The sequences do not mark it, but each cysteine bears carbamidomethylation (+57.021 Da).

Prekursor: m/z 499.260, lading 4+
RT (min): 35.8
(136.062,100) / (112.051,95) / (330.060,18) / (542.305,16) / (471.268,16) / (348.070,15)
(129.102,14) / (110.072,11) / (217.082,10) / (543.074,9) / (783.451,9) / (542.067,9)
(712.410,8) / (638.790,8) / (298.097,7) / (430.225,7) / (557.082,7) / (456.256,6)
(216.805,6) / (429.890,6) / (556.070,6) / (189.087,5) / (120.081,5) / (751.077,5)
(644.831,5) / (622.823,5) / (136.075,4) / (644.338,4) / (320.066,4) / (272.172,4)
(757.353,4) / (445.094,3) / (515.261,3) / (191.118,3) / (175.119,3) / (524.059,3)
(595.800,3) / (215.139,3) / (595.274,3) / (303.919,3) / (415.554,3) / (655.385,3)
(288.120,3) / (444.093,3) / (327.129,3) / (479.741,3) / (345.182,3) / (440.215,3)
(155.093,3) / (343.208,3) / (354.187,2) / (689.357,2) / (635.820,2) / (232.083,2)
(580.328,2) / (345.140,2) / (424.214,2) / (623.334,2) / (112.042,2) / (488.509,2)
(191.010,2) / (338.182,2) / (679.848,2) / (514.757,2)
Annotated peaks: 175.119 = y1, 272.172 = y2, 580.328 = y4, 595.800 = y12(2+), 644.338 = y13(2+), 429.890 = y13(3+), 679.848 = y14(2+), 298.097 = b2, 354.187 = b6(2+), 635.820 = y13-NH3(2+), 689.357 = b6-H2O, 345.182 = b6-H2O(2+), 110.072 = H immonium, 430.225 = y13(3+) isotope
Sequences that fit: {"HCPLKAPGGPEAGAAHK[Carbamyl]PR": "very low"}

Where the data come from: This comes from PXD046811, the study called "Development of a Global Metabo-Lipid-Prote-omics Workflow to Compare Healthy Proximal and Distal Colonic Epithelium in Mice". Material from Mus musculus was analysed. The enzyme used for digestion was trypsin. Instrument: Q Exactive HF-X (fragmentation by HCD).